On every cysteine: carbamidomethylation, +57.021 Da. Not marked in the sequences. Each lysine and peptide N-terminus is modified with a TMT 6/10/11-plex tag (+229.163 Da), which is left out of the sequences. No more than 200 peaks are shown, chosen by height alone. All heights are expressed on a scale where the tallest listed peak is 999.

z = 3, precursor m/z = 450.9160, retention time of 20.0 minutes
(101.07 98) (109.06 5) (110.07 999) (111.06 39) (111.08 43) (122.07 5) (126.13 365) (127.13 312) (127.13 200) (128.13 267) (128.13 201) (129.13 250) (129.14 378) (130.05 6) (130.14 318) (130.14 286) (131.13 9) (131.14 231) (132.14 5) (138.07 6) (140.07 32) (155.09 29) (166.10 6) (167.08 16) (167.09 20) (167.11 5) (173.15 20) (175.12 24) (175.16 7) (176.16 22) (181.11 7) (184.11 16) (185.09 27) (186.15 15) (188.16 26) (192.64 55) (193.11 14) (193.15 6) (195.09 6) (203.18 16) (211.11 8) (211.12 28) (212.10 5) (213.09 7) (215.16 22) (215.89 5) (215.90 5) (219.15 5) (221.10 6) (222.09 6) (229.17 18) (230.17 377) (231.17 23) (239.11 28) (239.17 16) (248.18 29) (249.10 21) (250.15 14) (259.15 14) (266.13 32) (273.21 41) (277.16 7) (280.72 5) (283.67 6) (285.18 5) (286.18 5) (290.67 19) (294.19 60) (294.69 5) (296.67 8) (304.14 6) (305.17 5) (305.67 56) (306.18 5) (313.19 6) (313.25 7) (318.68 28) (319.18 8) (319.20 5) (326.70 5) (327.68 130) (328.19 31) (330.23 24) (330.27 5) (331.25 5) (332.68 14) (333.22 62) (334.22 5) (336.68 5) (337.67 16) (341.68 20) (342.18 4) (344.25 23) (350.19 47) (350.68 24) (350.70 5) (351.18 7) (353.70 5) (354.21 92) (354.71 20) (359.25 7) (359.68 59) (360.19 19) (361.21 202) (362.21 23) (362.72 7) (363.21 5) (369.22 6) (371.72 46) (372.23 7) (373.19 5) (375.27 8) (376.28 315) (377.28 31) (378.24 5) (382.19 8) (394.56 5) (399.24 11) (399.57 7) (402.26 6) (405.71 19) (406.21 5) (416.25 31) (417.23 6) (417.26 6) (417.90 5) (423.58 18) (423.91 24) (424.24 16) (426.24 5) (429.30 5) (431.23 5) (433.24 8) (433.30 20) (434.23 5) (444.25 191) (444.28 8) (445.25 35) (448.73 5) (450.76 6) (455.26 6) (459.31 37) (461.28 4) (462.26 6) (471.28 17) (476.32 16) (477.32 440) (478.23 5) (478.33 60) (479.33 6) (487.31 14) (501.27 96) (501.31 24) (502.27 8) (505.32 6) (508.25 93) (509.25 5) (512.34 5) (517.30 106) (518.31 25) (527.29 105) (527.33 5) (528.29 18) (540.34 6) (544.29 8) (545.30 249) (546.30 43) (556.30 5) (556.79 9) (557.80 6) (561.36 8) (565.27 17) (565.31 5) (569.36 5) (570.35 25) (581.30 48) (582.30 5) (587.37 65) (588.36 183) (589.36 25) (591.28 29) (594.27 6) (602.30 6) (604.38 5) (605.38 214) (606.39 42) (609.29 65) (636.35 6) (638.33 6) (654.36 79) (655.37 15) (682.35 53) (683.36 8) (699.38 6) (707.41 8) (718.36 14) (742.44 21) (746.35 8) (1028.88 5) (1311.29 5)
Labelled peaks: y1 at 376.28, y2 at 477.32, y2²⁺ at 239.17, y3 at 605.38, y4 at 742.44, y4²⁺ at 371.72, b1 at 361.21, b2 at 508.25, b3 at 609.29, b4 at 746.35, y1-NH3 at 359.25, y2-H2O at 459.31, y3-H2O at 587.37, y3-NH3 at 588.36, y3-H2O²⁺ at 294.19, y4-H2O²⁺ at 362.72, y4-NH3²⁺ at 363.21, b2-CH4SO at 444.25, b3-CH4SO at 545.30, b3-H2O at 591.28, b4-CH4SO at 682.35, a1 at 333.22, a3 at 581.30, a4 at 718.36, internal TH-CO at 211.12, internal TH-H2O at 221.10, internal TH at 239.11, internal HQ at 266.13, imm Q at 101.07, imm H at 110.07, cleaved tag at 230.17, reporter at 126.13, reporter at 127.13, reporter at 127.13, reporter at 128.13, reporter at 128.13, reporter at 129.13, reporter at 129.14, reporter at 130.14, reporter at 130.14, reporter at 131.13, reporter at 131.14, imm H isotope at 111.08, reporter isotope at 132.14, cleaved tag isotope at 231.17, y3-H2O²⁺ isotope at 294.69, a1 isotope at 334.22, b1 isotope at 362.21, y4²⁺ isotope at 372.23, y1 isotope at 377.28, b2-CH4SO isotope at 445.25, y2 isotope at 478.33, y2 2nd isotope at 479.33, b2 isotope at 509.25, b3-CH4SO isotope at 546.30, a3 isotope at 582.30, y3-NH3 isotope at 589.36, y3 isotope at 606.39, b4-CH4SO isotope at 683.36
First choice: MM[Oxidation]THQTK, probability 98%
Mods: oxidation on M2
Elemental formula: C51[13C]8H101N13[15N]2O16S2
Cleavages seen: 6 of 6
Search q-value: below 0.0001
Observed mass: 1349.726 Da
Stretches of unproven order: none

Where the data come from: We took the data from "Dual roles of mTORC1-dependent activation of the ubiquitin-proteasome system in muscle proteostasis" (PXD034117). Sample species: Mus musculus. Sample details: material: skeletal muscle. The proteins had been digested by trypsin. The mass spectrometer used for acquisition was Q Exactive HF.